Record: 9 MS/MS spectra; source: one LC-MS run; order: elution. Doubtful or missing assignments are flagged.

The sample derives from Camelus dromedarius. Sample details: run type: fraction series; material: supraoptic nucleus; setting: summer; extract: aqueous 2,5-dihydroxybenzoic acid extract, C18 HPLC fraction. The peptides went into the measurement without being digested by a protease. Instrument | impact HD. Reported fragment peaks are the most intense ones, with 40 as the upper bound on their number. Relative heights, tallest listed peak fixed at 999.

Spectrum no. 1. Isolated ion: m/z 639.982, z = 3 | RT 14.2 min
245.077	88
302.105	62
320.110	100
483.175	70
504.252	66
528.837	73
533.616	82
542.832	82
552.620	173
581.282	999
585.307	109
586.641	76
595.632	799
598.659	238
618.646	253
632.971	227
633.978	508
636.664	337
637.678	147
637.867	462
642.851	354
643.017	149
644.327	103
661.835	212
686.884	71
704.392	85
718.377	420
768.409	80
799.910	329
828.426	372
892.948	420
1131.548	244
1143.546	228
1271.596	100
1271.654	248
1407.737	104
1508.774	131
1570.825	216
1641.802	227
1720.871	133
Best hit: FEEM[+15.9949]KRKKNDIYGED
Confidence in the match: good, 90%
Chemical formula: C82H128N22O29S
Peak identities: y3 320.110 | y4 483.175 | y13 1641.802 | b10++ 661.835 | b11++ 718.377 | b12++ 799.910 | b13++ 828.426 | b14++ 892.948 | y2-H2O 245.077 | y3-H2O 302.105 | b14-CH4SO 1720.871 | parent-CH4SO+++ 618.646 | parent-H2O+++ 633.978

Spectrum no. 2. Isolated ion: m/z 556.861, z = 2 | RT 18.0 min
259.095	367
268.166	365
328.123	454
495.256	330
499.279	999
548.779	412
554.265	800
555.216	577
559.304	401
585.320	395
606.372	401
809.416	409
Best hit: ALLGSGAKVIAL
Confidence in the match: tentative, 60%
Not ruled out: anything else [tentative, 40%]
Peak identities: b6 499.279

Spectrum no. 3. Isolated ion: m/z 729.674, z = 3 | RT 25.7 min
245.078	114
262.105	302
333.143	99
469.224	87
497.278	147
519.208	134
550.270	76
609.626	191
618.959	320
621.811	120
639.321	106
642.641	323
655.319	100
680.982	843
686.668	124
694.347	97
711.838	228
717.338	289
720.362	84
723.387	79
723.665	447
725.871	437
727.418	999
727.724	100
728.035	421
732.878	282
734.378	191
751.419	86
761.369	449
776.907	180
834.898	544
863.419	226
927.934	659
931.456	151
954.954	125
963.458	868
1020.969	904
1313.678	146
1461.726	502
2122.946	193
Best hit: DFENM[+15.9949]KRKQNDVFGEADQ
Confidence in the match: good, 90%
Chemical formula: C91H139N27O34S
Peak identities: y2 262.105 | y3 333.143 | y5 519.208 | b7++ 469.224 | b11++ 711.838 | b12++ 761.369 | b13++ 834.898 | b14++ 863.419 | b15++ 927.934 | b16++ 963.458 | b17++ 1020.969 | y2-NH3 245.078 | b6-CH4SO 717.338 | b16-NH3++ 954.954 | parent-H2O+++ 723.665

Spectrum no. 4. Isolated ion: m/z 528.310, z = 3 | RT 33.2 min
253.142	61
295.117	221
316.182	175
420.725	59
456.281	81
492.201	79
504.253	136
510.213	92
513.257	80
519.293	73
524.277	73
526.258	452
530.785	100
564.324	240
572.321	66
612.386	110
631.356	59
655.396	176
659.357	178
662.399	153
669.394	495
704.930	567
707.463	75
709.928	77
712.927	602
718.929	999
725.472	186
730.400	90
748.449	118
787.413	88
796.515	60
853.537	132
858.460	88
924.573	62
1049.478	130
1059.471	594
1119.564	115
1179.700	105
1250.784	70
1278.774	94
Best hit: SATSRGVAGALRPLVQ
Confidence in the match: firm, 99%
Chemical formula: C67H119N23O21
Peak identities: y4 456.281 | y5 612.386 | y6 725.472 | y7 796.515 | y8 853.537 | y9 924.573 | y13++ 662.399 | y14++ 712.927 | y15++ 748.449 | b7 659.357 | b8 730.400 | b9 787.413 | b10 858.460 | b12++ 564.324 | b14++ 669.394 | b15++ 718.929 | b10-H2O++ 420.725 | b15-H2O++ 709.928 | a7 631.356

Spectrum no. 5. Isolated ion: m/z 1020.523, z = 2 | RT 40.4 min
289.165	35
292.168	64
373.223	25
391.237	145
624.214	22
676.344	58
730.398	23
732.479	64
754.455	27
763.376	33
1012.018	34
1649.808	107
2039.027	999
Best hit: YKVPNGAFTGEISPGM[+15.9949]IKD
Confidence in the match: good, 85%
Not ruled out: anything else [speculative, 15%]
Chemical formula: C91H142N22O29S
Peak identities: y6 676.344 | y7 763.376 | y16 1649.808 | b2 292.168 | b3 391.237 | b7 730.398 | parent-NH3++ 1012.018

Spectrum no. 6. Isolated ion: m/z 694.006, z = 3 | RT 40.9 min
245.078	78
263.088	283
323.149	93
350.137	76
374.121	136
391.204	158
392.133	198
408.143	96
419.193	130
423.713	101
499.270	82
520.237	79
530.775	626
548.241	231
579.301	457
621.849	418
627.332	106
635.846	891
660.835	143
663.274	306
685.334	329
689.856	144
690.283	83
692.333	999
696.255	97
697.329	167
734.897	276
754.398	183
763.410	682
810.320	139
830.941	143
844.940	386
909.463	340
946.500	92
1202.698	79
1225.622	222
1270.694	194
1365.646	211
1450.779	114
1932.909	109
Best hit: TLFHNPHVNPLPTGYEDE
Confidence in the match: firm, 99%
Chemical formula: C94H134N24O30
Peak identities: y2 263.088 | y3 392.133 | y7 810.320 | b4 499.270 | b8 946.500 | b9++ 530.775 | b10++ 579.301 | b11 1270.694 | b11++ 635.846 | b13++ 734.897 | b14++ 763.410 | b15++ 844.940 | b16++ 909.463 | y2-H2O 245.078 | y3-H2O 374.121 | b11-NH3++ 627.332 | b13-H2O 1450.779 | b14-H2O++ 754.398 | GYE internal 350.137 | YED internal 408.143 | PTGY internal 419.193 | PTGYE internal 548.241 | PTGYED internal 663.274

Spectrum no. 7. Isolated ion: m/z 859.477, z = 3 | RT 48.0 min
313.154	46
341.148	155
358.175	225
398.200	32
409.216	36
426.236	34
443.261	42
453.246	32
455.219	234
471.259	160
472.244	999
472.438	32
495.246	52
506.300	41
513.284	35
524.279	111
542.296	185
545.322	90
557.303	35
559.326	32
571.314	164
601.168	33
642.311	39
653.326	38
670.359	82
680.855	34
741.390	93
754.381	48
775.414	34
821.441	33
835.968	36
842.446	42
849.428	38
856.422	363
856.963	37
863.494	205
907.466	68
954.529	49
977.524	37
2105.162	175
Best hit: TQQLAQATGKPAQYIAVHVVPDQL
Confidence in the match: good, 90%
Chemical formula: C115H186N32O35
Peak identities: y4 472.244 | y5 571.314 | y14++ 775.414 | b3 358.175 | b4 471.259 | b5 542.296 | b6 670.359 | b7 741.390 | b8 842.446 | b16++ 835.968 | b20 2105.162 | y4-NH3 455.219 | b3-NH3 341.148 | b4-H2O 453.246 | b5-H2O 524.279 | b6-NH3 653.326 | a4 443.261

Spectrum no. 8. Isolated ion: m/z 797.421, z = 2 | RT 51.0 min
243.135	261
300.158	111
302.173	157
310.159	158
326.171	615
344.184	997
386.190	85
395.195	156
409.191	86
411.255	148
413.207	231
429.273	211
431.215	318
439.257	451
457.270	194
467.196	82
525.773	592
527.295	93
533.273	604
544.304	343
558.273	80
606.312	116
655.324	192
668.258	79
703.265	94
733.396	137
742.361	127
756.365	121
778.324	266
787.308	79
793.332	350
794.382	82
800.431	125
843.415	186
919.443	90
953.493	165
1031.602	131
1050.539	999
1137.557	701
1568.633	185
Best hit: LETISPGYSIHTYL
Confidence in the match: firm, 99%
Chemical formula: C74H112N16O23
Peak identities: y4 533.273 | y6 733.396 | y8 953.493 | y9 1050.539 | y9++ 525.773 | y10 1137.557 | b2 243.135 | b3 344.184 | b4 457.270 | b5 544.304 | b3-H2O 326.171 | b4-H2O 439.257 | a4 429.273 | TIS internal 302.173 | ETIS internal 431.215 | PGYSIH internal 655.324

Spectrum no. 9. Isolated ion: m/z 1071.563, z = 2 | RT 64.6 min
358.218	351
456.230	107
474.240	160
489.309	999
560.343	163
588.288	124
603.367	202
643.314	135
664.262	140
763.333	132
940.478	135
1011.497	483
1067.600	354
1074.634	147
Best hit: M[+15.9949]VGGLGGPPSAAPATGTTNPFLL
Confidence in the match: good, 90%
Chemical formula: C95H152N24O30S
Peak identities: y4 489.309 | y5 603.367 | b5 474.240 | b7 588.288 | b11 940.478 | b12 1011.497 | b5-H2O 456.230 | PFL internal 358.218